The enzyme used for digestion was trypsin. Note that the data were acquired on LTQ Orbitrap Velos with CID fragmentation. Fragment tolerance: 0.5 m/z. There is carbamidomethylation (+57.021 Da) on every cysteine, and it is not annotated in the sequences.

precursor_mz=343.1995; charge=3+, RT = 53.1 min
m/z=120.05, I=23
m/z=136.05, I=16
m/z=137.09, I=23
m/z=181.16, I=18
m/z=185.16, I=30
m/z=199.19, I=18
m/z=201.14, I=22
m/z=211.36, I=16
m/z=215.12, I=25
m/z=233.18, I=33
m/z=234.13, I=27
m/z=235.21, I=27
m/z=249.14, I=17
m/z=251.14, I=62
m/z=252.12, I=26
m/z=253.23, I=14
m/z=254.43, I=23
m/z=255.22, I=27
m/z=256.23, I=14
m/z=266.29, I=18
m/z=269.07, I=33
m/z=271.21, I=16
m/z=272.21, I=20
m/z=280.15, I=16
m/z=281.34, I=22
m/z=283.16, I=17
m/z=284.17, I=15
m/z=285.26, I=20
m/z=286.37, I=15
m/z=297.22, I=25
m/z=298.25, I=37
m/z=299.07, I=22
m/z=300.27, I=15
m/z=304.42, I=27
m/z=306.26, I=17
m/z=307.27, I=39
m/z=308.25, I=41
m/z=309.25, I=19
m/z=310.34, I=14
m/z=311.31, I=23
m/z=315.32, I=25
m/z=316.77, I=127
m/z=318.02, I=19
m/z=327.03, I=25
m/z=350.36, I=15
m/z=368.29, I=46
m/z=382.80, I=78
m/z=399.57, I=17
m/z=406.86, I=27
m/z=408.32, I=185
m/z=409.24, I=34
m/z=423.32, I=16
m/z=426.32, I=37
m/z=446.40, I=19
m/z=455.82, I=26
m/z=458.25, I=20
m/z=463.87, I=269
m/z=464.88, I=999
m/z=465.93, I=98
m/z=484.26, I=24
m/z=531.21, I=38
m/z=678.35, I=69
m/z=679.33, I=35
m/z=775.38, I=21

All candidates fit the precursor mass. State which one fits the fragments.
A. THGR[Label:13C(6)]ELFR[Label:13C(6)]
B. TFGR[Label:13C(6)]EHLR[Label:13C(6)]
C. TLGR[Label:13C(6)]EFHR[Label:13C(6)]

Answer C: TLGR[Label:13C(6)]EFHR[Label:13C(6)].

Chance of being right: 98%
Assignments: 464.88 [y3], 463.87 [y7 2+], 465.93 [y3 isotope], 215.12 [b2], 120.05 [Imm-F]